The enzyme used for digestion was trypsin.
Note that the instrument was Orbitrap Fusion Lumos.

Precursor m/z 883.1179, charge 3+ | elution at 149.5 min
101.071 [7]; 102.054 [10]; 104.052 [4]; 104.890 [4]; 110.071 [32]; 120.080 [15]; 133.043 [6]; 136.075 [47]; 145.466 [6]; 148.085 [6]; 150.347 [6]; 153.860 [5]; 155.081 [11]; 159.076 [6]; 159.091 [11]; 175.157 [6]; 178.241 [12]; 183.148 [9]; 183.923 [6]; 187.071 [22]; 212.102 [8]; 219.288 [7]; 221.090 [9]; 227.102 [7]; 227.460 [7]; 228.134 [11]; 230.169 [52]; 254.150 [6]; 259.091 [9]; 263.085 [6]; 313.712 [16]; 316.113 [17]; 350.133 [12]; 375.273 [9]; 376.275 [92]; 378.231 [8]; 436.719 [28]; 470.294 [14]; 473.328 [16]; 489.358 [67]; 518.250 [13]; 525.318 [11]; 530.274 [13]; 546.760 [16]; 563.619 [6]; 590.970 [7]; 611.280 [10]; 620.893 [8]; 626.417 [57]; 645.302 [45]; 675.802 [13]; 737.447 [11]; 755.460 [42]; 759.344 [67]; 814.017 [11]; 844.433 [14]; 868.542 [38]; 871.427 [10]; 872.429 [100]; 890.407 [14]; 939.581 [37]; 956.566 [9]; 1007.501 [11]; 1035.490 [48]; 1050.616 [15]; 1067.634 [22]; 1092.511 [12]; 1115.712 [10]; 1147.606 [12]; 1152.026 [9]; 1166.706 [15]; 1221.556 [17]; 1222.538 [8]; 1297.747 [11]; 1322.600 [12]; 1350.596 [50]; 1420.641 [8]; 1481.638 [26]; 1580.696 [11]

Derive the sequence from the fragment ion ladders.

A neutral mass of 2646.332 Da follows from the precursor at m/z 883.1179 with charge 3+.

In the y series, reading runs from the C-terminus and begins at water plus a proton (19.018):
y1 376.275: +357.257 = K(+229.16)
y2 489.358: +113.083 = L/I
y3 626.417: +137.059 = H
y4 755.460: +129.043 = E
y5 868.542: +113.082 = L/I
y6 939.581: +71.039 = A
y7 1067.634: +128.053 = Q
y8 1166.706: +99.072 = V
y9 1297.747: +131.041 = M
Remainder from the last y ion to MH+: 1349.59 = residues left unassigned

b series read N-terminus first; origin at a proton (1.007):
b 530.274: +529.267 = a gap that fits H + Y, or N + W, after taking off the terminal +229.16 (order open)
b 645.302: +115.028 = a mass that would fit D
b 759.344: +114.042 = N
b 872.429: +113.085 = L/I
b 1035.490: +163.061 = Y
b 1092.511: +57.021 = G
b 1221.556: +129.045 = E
b 1350.596: +129.040 = E
b 1481.638: +131.042 = M
b 1580.696: +99.058 = V

Result: <gap 529.267><gap 115.028>NLYGEEMVQALEHLK[TMT6plex], incomplete where a mass is shown. Read L as L or I.

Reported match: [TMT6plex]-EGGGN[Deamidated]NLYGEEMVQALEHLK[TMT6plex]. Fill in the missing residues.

529.267 Da is [TMT6plex]-EGGG, whose residues add up to 529.270.
115.028 Da is N[Deamidated], whose residues add up to 115.027.
Calculated mass 2646.337 Da; observed 2646.332 Da.

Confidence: 98%
Marked peaks: y1 376.275, y2 489.358, y3 626.417, y3^2+ 313.712, y4 755.460, y4^2+ 378.231, y5 868.542, y6 939.581, y6^2+ 470.294, y7 1067.634, y8 1166.706, y9 1297.747, b4 530.274, b5 645.302, b6 759.344, b7 872.429, b8 1035.490, b9 1092.511, b10 1221.556, b11 1350.596, b12 1481.638, b13 1580.696, y4-H2O 737.447, y7-NH3 1050.616, y7-H2O^2+ 525.318, a7 844.433, a8 1007.501, a11 1322.600, internal GE-CO 159.076, internal GE 187.071, internal YG 221.090, internal NL 228.134, internal EE 259.091, internal GEE 316.113, internal YGE 350.133, Imm-Q 101.071, Imm-E 102.054, Imm-M 104.052, Imm-H 110.071, Imm-Y 136.075, whole tag 230.169